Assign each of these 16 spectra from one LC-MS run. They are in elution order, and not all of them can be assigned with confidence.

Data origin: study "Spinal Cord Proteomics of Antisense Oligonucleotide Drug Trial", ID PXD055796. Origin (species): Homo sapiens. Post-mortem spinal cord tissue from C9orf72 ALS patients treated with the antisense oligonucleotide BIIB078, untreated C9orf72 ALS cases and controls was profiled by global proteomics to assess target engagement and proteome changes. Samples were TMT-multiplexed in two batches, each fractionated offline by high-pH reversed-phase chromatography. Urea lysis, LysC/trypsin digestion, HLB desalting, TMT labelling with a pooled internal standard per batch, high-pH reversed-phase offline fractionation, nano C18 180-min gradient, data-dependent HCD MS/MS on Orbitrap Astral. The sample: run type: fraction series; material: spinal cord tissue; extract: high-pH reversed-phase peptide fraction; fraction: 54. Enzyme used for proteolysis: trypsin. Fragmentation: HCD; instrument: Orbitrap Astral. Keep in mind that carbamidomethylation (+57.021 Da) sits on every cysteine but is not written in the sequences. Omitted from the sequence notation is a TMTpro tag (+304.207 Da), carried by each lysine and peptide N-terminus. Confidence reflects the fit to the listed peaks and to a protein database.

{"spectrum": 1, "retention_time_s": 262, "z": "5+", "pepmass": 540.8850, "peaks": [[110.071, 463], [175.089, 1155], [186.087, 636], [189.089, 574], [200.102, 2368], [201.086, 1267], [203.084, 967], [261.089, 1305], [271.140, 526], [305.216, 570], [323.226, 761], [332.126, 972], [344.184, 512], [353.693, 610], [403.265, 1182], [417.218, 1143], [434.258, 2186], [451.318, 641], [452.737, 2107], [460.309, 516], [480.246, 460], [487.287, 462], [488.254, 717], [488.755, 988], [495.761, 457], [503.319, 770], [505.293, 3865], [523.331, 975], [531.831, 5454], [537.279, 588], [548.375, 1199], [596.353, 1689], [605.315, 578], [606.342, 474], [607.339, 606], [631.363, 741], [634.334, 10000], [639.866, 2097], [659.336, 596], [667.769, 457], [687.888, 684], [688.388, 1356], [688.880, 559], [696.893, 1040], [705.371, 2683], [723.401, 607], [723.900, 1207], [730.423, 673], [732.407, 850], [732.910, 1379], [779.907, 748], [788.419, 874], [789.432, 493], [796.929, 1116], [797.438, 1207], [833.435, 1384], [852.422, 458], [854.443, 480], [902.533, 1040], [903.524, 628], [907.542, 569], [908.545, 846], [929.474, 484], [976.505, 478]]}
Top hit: EAEAQAAMEANSEGSLTRPK via the M+2 peak (very strong, 99%)
Intensity explained: 69% | Protein: Complexin-1 (CPLX1, O14810) | Residues: 79-98
Peaks accounted for: 175.089 int AM-CO; 186.087 int AN; 200.102 int AQ; 201.086 int AE; 203.084 int AM; 261.089 int ME; 271.140 int AQA; 332.126 int AME; 403.265 y4++; 434.258 b1; 451.318 y1; 487.287 b2-H2O; 503.319 y6++; 505.293 b2; 531.831 y7++; 548.375 y2; 596.353 y8++; 606.342 a3; 634.334 b3; 639.866 y9++; 687.888 y10-H2O++; 688.388 y10-H2O++ M+1; 696.893 y10++; 705.371 b4; 723.401 y11-H2O++; 723.900 y11-NH3++; 732.407 y11++; 732.910 y11++ M+1; 788.419 y12-NH3++; 796.929 y12++; 833.435 b5

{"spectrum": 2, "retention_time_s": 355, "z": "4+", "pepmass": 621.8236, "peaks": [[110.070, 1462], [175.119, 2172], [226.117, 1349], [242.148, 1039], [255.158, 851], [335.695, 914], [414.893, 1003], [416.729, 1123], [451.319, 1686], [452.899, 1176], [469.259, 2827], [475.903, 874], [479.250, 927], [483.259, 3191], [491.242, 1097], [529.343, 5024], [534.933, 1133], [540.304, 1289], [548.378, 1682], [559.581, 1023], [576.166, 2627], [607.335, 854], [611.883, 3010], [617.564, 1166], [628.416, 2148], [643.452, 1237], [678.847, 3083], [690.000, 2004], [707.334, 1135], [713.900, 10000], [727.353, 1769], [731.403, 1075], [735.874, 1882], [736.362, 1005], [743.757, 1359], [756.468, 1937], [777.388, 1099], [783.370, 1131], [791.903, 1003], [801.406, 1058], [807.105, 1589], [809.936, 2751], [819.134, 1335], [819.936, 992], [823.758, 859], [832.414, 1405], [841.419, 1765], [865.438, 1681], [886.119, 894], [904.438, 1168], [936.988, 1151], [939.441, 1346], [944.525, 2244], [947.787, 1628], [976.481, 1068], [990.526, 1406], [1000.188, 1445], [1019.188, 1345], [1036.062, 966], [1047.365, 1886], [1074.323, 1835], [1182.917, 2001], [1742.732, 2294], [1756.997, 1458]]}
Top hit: HIDSAHLYN[Deamidated]NEEQVGLAIR (moderate, 75%) / HIDSAHLYNN[Deamidated]EEQVGLAIR (very weak, 10%)
Peaks accounted for for the leading candidate: 110.070 immonium H; 175.119 y1; 242.148 int GLA; 335.695 b3++; 452.899 b9+++; 483.259 b6++; 529.343 y5; 617.564 p-NH3++++; 628.416 y6; 678.847 b9++; 727.353 b10-NH3++; 735.874 b10++; 756.468 y7

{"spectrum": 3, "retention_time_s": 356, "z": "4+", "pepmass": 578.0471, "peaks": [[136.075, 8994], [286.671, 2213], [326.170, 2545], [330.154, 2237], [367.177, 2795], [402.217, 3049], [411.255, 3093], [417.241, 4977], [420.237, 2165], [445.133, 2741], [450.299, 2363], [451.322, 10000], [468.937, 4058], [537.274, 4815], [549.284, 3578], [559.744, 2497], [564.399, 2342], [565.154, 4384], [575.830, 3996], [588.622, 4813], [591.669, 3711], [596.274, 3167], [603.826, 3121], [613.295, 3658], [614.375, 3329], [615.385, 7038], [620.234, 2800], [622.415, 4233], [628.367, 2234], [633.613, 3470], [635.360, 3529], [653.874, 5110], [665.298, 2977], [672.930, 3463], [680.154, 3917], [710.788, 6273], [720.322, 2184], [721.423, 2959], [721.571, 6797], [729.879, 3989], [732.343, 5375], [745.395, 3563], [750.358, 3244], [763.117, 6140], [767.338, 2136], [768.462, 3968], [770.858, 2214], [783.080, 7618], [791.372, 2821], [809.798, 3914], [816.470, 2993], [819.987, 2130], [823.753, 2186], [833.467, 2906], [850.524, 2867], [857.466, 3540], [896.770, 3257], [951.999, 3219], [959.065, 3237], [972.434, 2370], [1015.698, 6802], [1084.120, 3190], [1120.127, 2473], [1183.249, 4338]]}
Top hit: DENSVELTM[Oxidation]AEGPYK via the M+2 peak (strong, 95%)
Intensity explained: 18% | Protein: Neutral alpha-glucosidase AB (GANAB, Q14697) | Residues: 134-148
Peaks accounted for: 136.075 immonium Y; 420.237 b1; 451.322 y1; 549.284 b2; 614.375 y2; 729.879 y10++; 732.343 b4-H2O; 750.358 b4; 768.462 y4

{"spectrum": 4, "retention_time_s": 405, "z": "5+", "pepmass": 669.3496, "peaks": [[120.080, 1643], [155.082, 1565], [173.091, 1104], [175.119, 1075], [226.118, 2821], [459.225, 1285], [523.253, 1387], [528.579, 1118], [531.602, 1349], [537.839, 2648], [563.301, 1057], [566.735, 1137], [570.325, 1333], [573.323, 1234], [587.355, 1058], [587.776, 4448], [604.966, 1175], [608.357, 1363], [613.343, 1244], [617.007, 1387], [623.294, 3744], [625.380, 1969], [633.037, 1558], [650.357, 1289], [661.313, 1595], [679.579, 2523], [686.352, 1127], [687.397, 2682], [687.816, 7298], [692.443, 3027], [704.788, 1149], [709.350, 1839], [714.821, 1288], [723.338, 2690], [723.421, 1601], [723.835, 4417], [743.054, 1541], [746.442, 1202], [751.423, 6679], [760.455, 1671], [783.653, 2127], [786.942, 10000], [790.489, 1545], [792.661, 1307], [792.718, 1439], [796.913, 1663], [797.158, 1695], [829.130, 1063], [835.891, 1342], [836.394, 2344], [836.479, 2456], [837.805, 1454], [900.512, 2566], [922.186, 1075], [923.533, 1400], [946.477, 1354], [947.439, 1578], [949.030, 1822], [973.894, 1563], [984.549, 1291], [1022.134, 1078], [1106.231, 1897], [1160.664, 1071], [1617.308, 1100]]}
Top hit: EMAHGSQEAEAPGAVAGAAEVPREPPILPR via the M+1 peak (strong, 90%)
Intensity explained: 52% | Protein: NudC domain-containing protein 3 (NUDCD3, Q8IVD9) | Residues: 141-170
Peaks accounted for: 155.082 int PG; 175.119 y1; 226.118 int APG; 459.225 b6++; 523.253 b7++; 587.355 y10++; 587.776 b8++; 623.294 b9++; 687.397 y12++; 687.816 b10++; 692.443 y6; 714.821 b11-NH3++; 723.338 b11++; 723.835 b11++ M+1; 751.423 y14++; 786.942 y15++; 835.891 b14++; 836.394 b14++ M+1; 836.479 y16++; 900.512 y18++; 949.030 y19++; 984.549 y20++

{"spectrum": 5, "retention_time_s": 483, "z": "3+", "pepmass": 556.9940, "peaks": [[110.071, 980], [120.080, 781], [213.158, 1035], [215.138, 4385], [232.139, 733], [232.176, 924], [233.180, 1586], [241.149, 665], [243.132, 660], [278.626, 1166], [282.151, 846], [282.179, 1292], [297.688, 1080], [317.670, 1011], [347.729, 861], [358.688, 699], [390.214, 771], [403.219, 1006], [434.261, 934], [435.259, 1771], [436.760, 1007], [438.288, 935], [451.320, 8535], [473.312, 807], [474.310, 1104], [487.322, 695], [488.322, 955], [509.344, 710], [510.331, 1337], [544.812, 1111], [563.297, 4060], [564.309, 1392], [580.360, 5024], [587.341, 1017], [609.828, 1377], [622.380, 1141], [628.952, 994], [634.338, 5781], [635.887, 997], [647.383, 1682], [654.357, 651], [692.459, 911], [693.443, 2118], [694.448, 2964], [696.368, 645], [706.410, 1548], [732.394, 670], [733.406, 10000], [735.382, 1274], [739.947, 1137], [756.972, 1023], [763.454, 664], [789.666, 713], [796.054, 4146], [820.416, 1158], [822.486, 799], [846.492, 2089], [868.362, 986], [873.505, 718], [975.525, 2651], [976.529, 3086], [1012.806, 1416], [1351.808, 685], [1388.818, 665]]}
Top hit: EEAVLELEK via the M+1 peak (very strong, 99%)
Intensity explained: 45% | Protein: Tyrosine-protein kinase Fer (FER, P16591) | Residues: 327-335
Peaks accounted for: 434.261 b1; 451.320 y1; 563.297 b2; 580.360 y2; 634.338 b3; 693.443 y3; 694.448 y3 M+1; 733.406 b4; 822.486 y4; 846.492 b5; 975.525 b6; 976.529 b6 M+1

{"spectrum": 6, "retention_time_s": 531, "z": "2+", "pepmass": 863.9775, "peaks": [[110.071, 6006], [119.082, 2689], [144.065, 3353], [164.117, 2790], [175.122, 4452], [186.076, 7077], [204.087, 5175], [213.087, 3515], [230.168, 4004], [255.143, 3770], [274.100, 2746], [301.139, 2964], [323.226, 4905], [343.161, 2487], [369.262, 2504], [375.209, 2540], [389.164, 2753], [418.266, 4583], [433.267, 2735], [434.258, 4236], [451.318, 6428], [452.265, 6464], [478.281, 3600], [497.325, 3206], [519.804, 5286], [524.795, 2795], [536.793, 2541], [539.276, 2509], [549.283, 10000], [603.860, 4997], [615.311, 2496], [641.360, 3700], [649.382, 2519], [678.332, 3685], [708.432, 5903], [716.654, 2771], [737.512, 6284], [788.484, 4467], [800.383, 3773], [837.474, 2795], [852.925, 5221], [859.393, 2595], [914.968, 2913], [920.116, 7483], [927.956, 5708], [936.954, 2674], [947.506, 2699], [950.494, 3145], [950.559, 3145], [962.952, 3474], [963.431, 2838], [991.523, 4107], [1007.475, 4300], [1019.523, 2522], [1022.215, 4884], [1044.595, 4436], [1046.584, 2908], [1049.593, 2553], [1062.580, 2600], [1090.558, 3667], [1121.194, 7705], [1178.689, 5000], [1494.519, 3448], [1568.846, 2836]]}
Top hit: EN[Deamidated]EVLEAWK (very strong, 99%)
Intensity explained: 20% | Protein: Spectrin beta chain, non-erythrocytic 1 (SPTBN1, Q01082) | Residues: 1886-1894
Peaks accounted for: 434.258 b1; 451.318 y1; 549.283 b2; 678.332 b3; 708.432 y3; 837.474 y4; 950.559 y5; 991.523 a6; 1019.523 b6; 1090.558 b7; 1178.689 y7

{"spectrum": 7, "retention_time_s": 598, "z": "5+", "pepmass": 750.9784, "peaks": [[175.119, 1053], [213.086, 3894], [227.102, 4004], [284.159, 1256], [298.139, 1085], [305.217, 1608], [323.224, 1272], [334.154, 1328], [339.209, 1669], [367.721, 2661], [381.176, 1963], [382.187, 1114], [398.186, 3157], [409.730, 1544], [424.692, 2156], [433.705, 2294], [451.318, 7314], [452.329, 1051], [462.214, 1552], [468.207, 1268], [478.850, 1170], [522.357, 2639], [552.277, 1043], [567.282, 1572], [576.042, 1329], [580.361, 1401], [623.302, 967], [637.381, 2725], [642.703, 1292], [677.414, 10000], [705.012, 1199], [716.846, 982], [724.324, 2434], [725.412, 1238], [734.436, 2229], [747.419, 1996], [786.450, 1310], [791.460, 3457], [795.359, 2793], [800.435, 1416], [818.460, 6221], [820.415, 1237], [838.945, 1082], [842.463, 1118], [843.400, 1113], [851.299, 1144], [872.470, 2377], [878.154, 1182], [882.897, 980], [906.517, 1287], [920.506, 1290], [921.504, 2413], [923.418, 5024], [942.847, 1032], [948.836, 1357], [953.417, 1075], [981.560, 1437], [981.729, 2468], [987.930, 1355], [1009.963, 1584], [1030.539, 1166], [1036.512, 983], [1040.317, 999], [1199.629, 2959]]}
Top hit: SCDGAAGLPEVPAESSSSPPGSEVASLTQPEK via the M+1 peak (strong, 90%)
Intensity explained: 31% | Protein: KN motif and ankyrin repeat domain-containing protein 2 (KANK2, Q63ZY3) | Residues: 411-442
Peaks accounted for: 298.139 int PAE; 339.209 y3++; 451.318 y1; 468.207 int PPGSE; 552.277 b2; 580.361 y2; 623.302 int PEVPAE; 677.414 y3; 724.324 b4; 795.359 b5; 872.470 y14++; 906.517 y5; 923.418 b7; 1036.512 b8

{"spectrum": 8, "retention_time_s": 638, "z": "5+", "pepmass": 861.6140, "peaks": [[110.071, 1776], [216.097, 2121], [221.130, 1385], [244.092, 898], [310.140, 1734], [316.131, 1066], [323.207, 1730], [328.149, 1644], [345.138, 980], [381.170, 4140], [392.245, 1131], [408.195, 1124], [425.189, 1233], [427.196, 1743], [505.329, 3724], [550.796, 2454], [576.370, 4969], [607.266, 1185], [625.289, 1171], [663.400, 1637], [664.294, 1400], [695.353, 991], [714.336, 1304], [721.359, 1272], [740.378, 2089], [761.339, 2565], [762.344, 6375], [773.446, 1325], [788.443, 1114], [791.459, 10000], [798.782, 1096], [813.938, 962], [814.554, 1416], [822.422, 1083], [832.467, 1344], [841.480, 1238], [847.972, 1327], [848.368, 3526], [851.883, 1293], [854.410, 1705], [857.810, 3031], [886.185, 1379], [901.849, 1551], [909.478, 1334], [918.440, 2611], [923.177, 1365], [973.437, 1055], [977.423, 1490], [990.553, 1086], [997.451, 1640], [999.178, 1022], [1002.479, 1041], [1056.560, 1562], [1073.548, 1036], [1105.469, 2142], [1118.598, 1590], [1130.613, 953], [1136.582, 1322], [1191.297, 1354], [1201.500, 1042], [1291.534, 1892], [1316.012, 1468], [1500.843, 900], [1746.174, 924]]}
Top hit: SLASQPTELNSEVLEQSQQSTSLTFGEGAESPGGQSCR via the M+3 peak (strong, 90%)
Intensity explained: 48% | Protein: FERM, ARHGEF and pleckstrin domain-containing protein 1 (FARP1, Q9Y4F1) | Residues: 373-410
Peaks accounted for: 244.092 int GEG; 310.140 int PTE-H2O; 328.149 int PTE; 345.138 int EQS; 381.170 y7++; 392.245 b1; 427.196 int PGGQS; 505.329 b2; 576.370 b3; 607.266 y5; 663.400 b4; 664.294 y6; 761.339 y7; 762.344 y7 M+1; 773.446 b5-H2O; 791.459 b5; 848.368 y8; 977.423 y9; 1105.469 y11; 1118.598 b8; 1291.534 y13

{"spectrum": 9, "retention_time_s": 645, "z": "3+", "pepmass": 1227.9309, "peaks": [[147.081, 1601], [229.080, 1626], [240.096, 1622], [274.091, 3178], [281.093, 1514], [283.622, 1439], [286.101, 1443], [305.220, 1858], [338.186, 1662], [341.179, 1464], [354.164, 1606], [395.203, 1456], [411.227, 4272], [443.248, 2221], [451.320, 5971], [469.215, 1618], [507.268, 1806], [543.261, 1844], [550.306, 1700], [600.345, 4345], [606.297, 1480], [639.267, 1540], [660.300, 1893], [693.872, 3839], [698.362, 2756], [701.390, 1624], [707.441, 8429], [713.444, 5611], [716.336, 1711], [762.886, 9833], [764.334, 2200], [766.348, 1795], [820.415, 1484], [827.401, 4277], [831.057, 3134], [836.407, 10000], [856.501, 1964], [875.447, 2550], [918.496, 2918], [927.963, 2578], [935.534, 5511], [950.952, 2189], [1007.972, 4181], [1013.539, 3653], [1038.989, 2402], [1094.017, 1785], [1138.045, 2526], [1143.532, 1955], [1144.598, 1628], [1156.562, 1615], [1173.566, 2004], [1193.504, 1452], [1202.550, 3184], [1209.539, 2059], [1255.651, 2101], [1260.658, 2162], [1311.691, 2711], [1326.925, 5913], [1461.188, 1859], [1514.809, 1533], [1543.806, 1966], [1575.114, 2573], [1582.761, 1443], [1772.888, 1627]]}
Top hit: ASHLGNELEGTEELCCVAELDNPMQQK via the M+1 peak (strong, 90%)
Intensity explained: 44% | Protein: Phospholipid transfer protein C2CD2L (C2CD2L, O14523) | Residues: 295-321
Peaks accounted for: 395.203 int SHLG; 411.227 y4-NH3++; 451.320 y1; 507.268 b7++; 600.345 b3; 698.362 b11-H2O++; 707.441 y3; 762.886 b12-H2O++; 827.401 b13-H2O++; 836.407 b13++; 918.496 y5-NH3; 935.534 y5; 1013.539 b7; 1094.017 b17-NH3++; 1138.045 b18++; 1202.550 b19++; 1255.651 b9; 1260.658 y8-NH3

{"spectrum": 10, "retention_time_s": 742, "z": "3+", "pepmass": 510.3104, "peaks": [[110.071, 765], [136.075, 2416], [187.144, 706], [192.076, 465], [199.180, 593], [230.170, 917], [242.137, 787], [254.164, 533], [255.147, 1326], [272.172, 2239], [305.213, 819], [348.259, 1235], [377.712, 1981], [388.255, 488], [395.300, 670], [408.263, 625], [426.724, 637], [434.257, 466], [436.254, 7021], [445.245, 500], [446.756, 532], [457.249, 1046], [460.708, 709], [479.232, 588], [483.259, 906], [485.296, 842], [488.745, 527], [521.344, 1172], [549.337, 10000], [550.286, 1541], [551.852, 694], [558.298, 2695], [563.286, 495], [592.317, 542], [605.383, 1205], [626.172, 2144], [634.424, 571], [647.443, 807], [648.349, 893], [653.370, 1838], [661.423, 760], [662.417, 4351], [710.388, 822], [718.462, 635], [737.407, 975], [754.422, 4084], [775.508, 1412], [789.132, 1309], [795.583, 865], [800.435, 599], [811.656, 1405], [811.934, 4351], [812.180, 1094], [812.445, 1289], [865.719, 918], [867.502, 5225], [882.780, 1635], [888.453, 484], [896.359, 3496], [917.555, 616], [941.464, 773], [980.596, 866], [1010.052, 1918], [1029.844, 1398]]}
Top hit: MILLT[Dehydrated]LTGQPR (weak, 60%) / MILLTLT[Dehydrated]GQPR (very weak, 10%)
Peaks accounted for for the leading candidate: 255.147 y2-NH3; 272.172 y2; 305.213 tag ion; 377.712 y7++; 408.263 a1; 434.257 y8++; 436.254 b1; 457.249 y4; 521.344 a2; 549.337 b2; 558.298 y5; 634.424 a3; 653.370 y6-H2O; 662.417 b3; 737.407 y7-NH3; 754.422 y7; 775.508 b4; 867.502 y8; 980.596 y9

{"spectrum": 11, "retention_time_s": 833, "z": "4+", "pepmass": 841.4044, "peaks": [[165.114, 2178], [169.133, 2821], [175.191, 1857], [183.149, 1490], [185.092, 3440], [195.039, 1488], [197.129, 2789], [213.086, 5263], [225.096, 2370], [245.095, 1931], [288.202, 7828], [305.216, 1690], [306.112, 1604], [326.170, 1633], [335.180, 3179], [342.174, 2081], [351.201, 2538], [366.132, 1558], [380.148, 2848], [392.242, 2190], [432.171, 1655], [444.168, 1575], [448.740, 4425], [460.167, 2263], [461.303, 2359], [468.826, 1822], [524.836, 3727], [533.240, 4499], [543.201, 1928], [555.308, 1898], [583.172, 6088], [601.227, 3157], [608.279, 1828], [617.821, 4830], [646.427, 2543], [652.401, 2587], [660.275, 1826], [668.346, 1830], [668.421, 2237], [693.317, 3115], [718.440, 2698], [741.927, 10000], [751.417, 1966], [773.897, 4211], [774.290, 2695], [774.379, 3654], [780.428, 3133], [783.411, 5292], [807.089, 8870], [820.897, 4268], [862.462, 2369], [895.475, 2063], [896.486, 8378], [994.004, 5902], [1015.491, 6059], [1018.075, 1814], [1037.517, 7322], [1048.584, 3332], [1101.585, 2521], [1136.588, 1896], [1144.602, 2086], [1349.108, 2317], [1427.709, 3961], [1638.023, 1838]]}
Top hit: SYNNIFTTSNEEPDPDPVQELTYDLR via the M+1 peak (strong, 90%)
Intensity explained: 31% | Protein: WD repeat-containing protein 11 (WDR11, Q9BZH6) | Residues: 319-344
Peaks accounted for: 288.202 y2; 305.216 tag ion; 342.174 int NNI; 380.148 int TYD; 392.242 b1; 432.171 int TSNE; 460.167 int SNEE; 555.308 b2; 780.428 y6; 783.411 b4; 820.897 y14-NH3++; 896.486 b5; 1015.491 y17++; 1037.517 y8; 1136.588 y9; 1144.602 b7; 1427.709 y12-H2O

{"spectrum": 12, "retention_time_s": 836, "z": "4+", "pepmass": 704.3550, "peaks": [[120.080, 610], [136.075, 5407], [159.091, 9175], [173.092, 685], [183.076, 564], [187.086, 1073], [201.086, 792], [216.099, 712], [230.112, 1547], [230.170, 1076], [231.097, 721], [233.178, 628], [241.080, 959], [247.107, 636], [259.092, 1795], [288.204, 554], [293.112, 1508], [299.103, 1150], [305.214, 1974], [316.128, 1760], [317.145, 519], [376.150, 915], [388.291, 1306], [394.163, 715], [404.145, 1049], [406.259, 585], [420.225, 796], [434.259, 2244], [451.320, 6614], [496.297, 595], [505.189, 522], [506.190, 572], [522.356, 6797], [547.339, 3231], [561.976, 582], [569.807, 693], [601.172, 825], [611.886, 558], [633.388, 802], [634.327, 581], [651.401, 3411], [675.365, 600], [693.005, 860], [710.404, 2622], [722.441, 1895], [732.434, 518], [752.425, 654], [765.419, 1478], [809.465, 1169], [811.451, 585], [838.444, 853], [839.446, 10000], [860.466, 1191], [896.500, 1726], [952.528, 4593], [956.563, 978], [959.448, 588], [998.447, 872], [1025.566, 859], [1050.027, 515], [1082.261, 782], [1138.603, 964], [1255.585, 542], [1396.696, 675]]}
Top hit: ELYELWEEYETQSSAEAK via the M+1 peak (very strong, 99%)
Intensity explained: 76% | Protein: 5'-deoxynucleotidase HDDC2 (HDDC2, Q7Z4H3) | Residues: 120-137
Peaks accounted for: 136.075 immonium Y; 159.091 immonium W; 173.092 int AE-CO; 183.076 int AE-H2O; 201.086 int AE; 216.099 int QS; 230.112 int TQ; 231.097 int ET; 241.080 int EE-H2O; 259.092 int EE; 293.112 int YE; 305.214 tag ion; 316.128 int WE; 317.145 int TQS; 376.150 int YET-H2O; 394.163 int YET; 406.259 a1; 434.259 b1; 451.320 y1; 522.356 y2; 547.339 b2; 633.388 y3-H2O; 651.401 y3; 710.404 b3; 722.441 y4; 809.465 y5; 811.451 a4; 839.446 b4; 896.500 y6; 952.528 b5; 1138.603 b6; 1396.696 b8

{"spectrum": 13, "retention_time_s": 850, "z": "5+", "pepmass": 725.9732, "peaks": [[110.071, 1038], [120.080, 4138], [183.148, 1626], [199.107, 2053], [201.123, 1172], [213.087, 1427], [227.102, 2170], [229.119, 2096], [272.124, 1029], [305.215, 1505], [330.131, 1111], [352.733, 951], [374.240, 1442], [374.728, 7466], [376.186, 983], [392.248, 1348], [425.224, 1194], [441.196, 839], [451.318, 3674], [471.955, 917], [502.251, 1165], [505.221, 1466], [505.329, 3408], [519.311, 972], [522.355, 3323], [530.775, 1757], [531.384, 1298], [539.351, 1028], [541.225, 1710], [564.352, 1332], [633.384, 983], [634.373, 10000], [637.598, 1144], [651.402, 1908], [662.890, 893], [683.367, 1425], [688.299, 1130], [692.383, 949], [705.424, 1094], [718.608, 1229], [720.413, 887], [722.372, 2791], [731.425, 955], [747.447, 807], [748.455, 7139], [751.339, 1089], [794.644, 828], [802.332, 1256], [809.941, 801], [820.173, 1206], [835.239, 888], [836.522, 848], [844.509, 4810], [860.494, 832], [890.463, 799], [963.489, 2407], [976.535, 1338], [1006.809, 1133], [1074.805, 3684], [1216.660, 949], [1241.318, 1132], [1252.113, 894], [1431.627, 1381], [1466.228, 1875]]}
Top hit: SLEPLPSSGPDFGGLGEEAEFVEVEPEAK via the M+1 peak (strong, 90%)
Intensity explained: 57% | Protein: Sorting and assembly machinery component 50 homolog (SAMM50, Q9Y512) | Residues: 8-36
Peaks accounted for: 120.080 immonium F; 199.107 int EP-CO; 201.123 int VE-CO; 213.087 int PD; 227.102 int EP; 229.119 int VE; 272.124 int PSS; 305.215 tag ion; 330.131 int EEA; 374.728 y4++; 376.186 int EFV; 392.248 b1; 451.318 y1; 505.329 b2; 522.355 y2; 541.225 int PSSGPD; 633.384 y3-H2O; 634.373 b3; 651.402 y3; 722.372 p-NH3^5; 731.425 b4; 748.455 y4; 844.509 b5

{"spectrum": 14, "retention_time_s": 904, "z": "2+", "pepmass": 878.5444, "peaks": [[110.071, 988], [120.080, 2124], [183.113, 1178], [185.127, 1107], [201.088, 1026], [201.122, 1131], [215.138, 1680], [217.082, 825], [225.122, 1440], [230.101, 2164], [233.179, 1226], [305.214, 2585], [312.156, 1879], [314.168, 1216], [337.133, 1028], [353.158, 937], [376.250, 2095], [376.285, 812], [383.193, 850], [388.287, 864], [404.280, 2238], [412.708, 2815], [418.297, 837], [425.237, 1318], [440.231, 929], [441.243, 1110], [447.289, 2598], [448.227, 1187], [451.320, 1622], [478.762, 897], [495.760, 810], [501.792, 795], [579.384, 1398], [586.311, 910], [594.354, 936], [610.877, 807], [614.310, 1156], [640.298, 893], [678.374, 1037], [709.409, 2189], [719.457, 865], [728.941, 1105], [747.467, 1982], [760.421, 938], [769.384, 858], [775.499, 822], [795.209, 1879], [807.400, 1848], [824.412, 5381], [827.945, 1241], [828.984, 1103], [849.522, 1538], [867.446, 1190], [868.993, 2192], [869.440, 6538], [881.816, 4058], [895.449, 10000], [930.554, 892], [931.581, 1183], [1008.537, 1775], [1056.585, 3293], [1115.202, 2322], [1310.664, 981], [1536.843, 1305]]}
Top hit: IESLIAVFQK (moderate, 65%)
Peaks accounted for: 120.080 immonium F; 305.214 tag ion; 418.297 b1; 451.320 y1; 579.384 y2; 709.409 y3-NH3; 747.467 b4; 931.581 b6

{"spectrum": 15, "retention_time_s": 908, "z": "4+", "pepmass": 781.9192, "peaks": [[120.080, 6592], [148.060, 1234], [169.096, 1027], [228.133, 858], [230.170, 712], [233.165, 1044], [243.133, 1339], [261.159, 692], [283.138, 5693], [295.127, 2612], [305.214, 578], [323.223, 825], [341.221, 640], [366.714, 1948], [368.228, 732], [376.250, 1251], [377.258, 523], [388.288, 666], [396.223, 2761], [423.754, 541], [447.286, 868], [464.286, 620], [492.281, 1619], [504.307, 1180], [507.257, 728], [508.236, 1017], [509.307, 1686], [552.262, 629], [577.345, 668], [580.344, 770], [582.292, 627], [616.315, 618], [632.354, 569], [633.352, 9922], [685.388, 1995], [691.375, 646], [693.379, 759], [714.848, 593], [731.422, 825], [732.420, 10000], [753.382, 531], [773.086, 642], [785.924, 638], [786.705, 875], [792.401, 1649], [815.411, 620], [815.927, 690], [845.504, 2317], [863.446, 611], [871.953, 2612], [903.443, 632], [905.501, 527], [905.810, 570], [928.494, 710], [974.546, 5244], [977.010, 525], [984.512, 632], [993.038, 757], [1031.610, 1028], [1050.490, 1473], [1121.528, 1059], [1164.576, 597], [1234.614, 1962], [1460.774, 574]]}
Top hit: AAGEVLEPANLLAEEKDEDLLFE via the M+1 peak (strong, 90%)
Intensity explained: 62% | Protein: V-type proton ATPase subunit D (ATP6V1D, Q9Y5K8) | Residues: 225-247
Peaks accounted for: 120.080 immonium F; 148.060 y1; 169.096 int PA; 228.133 int NL; 233.165 int LF-CO; 243.133 int LE; 261.159 int LF; 283.138 int PAN; 295.127 y2; 305.214 tag ion; 376.250 b1; 396.223 int PANL; 447.286 b2; 504.307 b3; 509.307 int PANLL; 580.344 int PANLLA; 633.352 b4; 732.420 b5; 792.401 int KDED; 845.504 b6; 974.546 b7

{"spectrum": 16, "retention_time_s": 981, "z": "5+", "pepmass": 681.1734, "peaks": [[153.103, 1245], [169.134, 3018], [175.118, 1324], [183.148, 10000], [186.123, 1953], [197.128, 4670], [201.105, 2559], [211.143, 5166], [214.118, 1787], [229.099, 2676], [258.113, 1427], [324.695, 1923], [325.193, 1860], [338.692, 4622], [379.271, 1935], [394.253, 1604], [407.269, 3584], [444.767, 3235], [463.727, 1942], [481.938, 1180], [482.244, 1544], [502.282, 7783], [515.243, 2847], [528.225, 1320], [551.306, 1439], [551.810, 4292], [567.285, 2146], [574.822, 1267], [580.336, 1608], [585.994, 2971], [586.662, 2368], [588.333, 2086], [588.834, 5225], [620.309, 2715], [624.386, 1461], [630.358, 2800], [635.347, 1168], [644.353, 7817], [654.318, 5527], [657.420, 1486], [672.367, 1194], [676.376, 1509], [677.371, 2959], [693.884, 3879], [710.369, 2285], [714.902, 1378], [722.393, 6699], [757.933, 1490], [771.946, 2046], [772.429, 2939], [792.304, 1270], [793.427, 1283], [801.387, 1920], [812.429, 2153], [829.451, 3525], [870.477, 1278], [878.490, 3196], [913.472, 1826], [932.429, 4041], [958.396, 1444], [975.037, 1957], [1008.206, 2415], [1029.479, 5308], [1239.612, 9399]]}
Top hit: YAHLVDVGQVGVNVPIPVPLPMFSFTGSR via the M+1 peak (very strong, 98%)
Intensity explained: 65% | Protein: Methylmalonate-semialdehyde/malonate-semialdehyde dehydrogenase [acylating], mitochondrial (ALDH6A1, Q02252) | Residues: 460-488
Peaks accounted for: 169.134 int VP-CO; 175.118 y1; 183.148 int PI-CO; 186.123 int VN-CO; 197.128 int VP; 201.105 int PM-CO; 211.143 int PI; 214.118 int VN; 229.099 int PM; 338.692 b3++; 444.767 b5++; 502.282 b6++; 515.243 y9++; 551.810 b7++; 567.285 y5; 580.336 b8++; 620.309 y11++; 635.347 b9-H2O++; 644.353 b9++; 654.318 y6; 676.376 b3; 677.371 p-H2O^5; 693.884 b10++; 722.393 b11++; 771.946 b12++; 801.387 y7; 878.490 b14++; 932.429 y8; 975.037 b16-NH3++; 1029.479 y9; 1239.612 y11